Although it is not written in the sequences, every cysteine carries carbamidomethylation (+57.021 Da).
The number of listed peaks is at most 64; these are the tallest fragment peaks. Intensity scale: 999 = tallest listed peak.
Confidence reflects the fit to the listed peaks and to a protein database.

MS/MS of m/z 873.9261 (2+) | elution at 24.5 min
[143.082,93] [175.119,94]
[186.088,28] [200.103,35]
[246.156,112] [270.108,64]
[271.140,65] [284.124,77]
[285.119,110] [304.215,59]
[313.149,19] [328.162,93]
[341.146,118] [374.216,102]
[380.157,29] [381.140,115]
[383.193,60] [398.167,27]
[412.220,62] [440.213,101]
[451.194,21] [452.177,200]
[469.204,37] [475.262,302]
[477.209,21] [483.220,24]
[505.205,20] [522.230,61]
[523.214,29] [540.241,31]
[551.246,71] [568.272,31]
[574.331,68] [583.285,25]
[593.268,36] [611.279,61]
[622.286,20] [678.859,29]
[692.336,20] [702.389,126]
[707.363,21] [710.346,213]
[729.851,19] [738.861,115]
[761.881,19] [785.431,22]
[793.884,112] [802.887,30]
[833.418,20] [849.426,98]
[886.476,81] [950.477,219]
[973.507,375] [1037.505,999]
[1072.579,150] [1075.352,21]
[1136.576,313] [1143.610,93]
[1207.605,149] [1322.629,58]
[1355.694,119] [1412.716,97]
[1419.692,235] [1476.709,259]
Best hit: AAQGPDAVSTM[Oxidation]QVTQAR, 99%
Modifications: oxidation on M11
Formula: C70H119N23O27S
Calculated mass: 1745.8366 Da
Precursor mass error: +0.6 ppm
Source protein: LysM peptidoglycan-binding domain-containing protein (H16_A3701, Q0K5G4)
Location: 252-268
Protein's organism: Cupriavidus necator
Precursor neutral mass: 1745.838 Da
Order taken from the database: none
Fragment matches:
ion	m/z
b2+	143.08
y1+	175.12
int QG	186.09
int AQ	200.10
y2+	246.16
int GPD	270.11
b3+	271.14
int PDA	284.12
b4+	328.16
int GPDA	341.15
y3+	374.22
int PDAV	383.19
int QGPD	398.17
y4+	475.26
b6-H2O+	522.23
b6-NH3+	523.21
b6+	540.24
y5+	574.33
a7+	583.29
b7-H2O+	593.27
b7+	611.28
b8-H2O+	692.34
y6+	702.39
b8+	710.35
y14-H2O++	729.85
y14++	738.86
y7-CH4SO+	785.43
y15-H2O++	793.88
y15++	802.89
y7+	849.43
y8-CH4SO+	886.48
y8+	950.48
y9-CH4SO+	973.51
y9+	1037.51
y10-CH4SO+	1072.58
y10+	1136.58
y11-CH4SO+	1143.61
y11+	1207.61
y12+	1322.63
y13-CH4SO+	1355.69
y14-CH4SO+	1412.72
y13+	1419.69
y14+	1476.71

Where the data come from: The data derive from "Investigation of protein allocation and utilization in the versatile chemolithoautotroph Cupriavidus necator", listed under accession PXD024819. The origin of the sample is Cupriavidus necator H16. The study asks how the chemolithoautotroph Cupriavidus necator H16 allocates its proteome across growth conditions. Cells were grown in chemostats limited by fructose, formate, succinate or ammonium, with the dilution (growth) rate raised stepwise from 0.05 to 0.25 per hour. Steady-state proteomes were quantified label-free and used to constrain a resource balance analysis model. Sample conditions: strain: H16 (DSM 428); genome: GCA_000009285.2; material: whole cells; setting: chemostat steady state; medium: minimal medium, ammonium limitation (fructose carbon source); dilution rate: 0.25 per hour. enzyme=trypsin. MS2 spectra: HCD, acquired on Q Exactive HF.